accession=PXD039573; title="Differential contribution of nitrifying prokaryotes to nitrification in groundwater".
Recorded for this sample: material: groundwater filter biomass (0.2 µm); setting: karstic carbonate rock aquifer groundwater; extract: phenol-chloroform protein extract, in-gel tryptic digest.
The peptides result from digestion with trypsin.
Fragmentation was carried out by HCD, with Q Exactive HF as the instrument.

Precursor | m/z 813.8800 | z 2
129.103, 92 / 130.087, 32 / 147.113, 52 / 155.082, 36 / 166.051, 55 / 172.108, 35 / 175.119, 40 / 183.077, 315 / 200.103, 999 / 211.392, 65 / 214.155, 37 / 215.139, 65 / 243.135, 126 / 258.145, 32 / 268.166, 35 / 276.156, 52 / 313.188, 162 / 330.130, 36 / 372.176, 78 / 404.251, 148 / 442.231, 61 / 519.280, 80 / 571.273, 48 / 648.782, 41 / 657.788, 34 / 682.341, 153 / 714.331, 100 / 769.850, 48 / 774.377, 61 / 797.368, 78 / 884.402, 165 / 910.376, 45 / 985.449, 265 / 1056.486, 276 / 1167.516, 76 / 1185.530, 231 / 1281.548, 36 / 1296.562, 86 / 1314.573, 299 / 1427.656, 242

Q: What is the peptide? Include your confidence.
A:
  AQIEEATSDYDKEK - 0.99

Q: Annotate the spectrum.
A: 129.103 = y1-H2O, 130.087 = y1-NH3, 147.113 = y1, 172.108 = a2, 183.077 = b2-NH3, 200.103 = b2, 215.139 = int IE-CO, 243.135 = int IE, 258.145 = y2-H2O, 276.156 = y2, 313.188 = b3, 330.130 = int EEA, 372.176 = int IEE, 404.251 = y3, 442.231 = b4, 519.280 = y4, 571.273 = b5, 648.782 = y11-H2O++, 657.788 = y11++, 682.341 = y5, 714.331 = y12++, 769.850 = y13-NH3++, 797.368 = y6, 884.402 = y7, 985.449 = y8, 1056.486 = y9, 1167.516 = y10-H2O, 1185.530 = y10, 1296.562 = y11-H2O, 1314.573 = y11, 1427.656 = y12

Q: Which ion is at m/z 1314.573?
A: The signal at m/z 1314.573 corresponds to y11, namely the last 11 residues (EEATSDYDKEK), charge 1+.

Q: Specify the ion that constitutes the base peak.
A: What appears at m/z 200.103 is b2, namely the first 2 residues (AQ), charge 1+.

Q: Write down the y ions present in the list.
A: y1, y2, y3, y4, y5, y6, y7, y8, y9, y10, y11 and y12.